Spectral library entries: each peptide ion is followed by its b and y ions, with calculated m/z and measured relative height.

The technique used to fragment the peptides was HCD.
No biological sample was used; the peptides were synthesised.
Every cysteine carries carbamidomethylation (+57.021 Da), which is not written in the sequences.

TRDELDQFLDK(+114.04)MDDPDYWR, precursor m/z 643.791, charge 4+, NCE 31
175.1190 14 <y1>; 361.1983 23 <y2>; 365.6719 23 <b6^2>; 368.6743 61 <y5^2>; 429.7012 12 <b7^2>
502.2256 33 <b4>; 503.2354 19 <b8^2>; 524.2616 35 <y3>; 615.3097 37 <b5>; 639.2885 27 <y4>
670.2904 22 <y9^2>; 727.8039 45 <y10^2>; 730.3366 59 <b6>; 736.3413 89 <y5>; 784.3459 41 <y11^2>
851.3682 18 <y6>; 857.8801 22 <y12^2>; 858.3952 100 <b7>; 918.9070 10 <b14^2>; 966.3952 36 <y7>
1005.4636 28 <b8>; 1097.4357 27 <y8>

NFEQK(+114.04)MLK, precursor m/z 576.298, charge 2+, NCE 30
147.1128 36 <y1>; 260.1969 21 <y2>; 262.1186 29 <b2>; 391.1612 12 <b3>; 391.2374 16 <y3>
445.7419 4 <y6^2>; 519.2761 36 <y7^2>; 633.3752 22 <y4>; 761.4338 35 <y5>; 890.4764 100 <y6>
1005.4822 5 <b7>; 1037.5448 12 <y7>

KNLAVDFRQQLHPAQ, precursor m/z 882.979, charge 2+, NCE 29
147.0764 38 <y1>; 218.1135 17 <y2>; 315.1663 100 <y3>; 356.2292 3 <b3>; 452.2252 10 <y4>
526.3348 3 <b5>; 641.3617 7 <b6>; 725.8993 14 <b12^2>; 1124.5959 7 <y9>; 1239.6229 3 <y10>
1313.7324 7 <b11>; 1450.7914 7 <b12>